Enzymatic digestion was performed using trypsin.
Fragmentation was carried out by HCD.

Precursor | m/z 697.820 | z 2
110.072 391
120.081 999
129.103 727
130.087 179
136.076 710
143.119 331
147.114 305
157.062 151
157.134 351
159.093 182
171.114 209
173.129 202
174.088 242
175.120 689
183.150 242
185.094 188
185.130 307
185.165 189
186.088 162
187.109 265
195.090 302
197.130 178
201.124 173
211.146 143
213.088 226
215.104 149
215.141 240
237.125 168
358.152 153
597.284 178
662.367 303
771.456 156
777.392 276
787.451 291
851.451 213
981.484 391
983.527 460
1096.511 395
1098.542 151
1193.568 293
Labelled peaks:
175.12	y1
662.37	y5
777.39	y6
981.48	y8
1096.51	y9
1193.57	y10
597.28	y10++
174.09	a2
120.08	immonium F
159.09	immonium W
Sequence: NSPDGFDWSTIR - 0.99
Formula: C61H87N17O21 | Cleavages seen: 6 of 11 | Measured neutral mass: 1393.625 Da